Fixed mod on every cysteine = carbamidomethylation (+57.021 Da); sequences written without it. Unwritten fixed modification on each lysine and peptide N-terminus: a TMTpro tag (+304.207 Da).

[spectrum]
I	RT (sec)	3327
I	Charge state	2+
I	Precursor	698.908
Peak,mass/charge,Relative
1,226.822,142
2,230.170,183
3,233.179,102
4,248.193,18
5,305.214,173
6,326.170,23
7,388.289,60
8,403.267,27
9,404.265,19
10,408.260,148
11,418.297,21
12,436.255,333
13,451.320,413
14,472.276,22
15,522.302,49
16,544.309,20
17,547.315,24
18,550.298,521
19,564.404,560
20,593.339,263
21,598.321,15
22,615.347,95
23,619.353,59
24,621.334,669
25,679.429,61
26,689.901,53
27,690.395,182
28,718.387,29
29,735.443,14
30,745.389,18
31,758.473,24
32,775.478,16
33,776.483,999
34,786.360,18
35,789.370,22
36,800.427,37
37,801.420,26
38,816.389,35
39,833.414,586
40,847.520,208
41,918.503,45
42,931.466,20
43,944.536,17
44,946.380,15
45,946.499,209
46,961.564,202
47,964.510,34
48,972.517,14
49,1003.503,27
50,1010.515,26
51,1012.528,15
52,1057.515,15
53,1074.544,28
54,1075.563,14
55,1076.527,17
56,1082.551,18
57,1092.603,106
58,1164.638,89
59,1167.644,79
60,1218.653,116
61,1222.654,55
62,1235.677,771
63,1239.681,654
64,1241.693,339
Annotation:
mz,ion
305.214,whole tag
326.170,int. PDI
408.260,a1+
436.255,b1+
451.320,y1+
472.276,y6-H2O++
522.302,a2+
550.298,b2+
564.404,y2+
593.339,a3+
621.334,b3+
679.429,y3+
689.901,precursor-H2O++
690.395,precursor-NH3++
718.387,b4+
758.473,y4-H2O+
776.483,y4+
816.389,b5-NH3+
833.414,b5+
847.520,y5+
918.503,a6+
944.536,y6-NH3+
946.499,b6+
961.564,y6+
Proposed peptide: MNAPDIK
Estimated confidence: very high, 99%
Close rivals: nothing close
Modified residues: only the fixed ones | Chemical formula: C49[13C]14H107N11[15N]4O17S | Bonds covered: 6 of 6 | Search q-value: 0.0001 | Precursor neutral mass: 1395.801 Da | Order taken from the database: none

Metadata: Proteins were digested with trypsin. Instrument for these spectra: Orbitrap Fusion Lumos.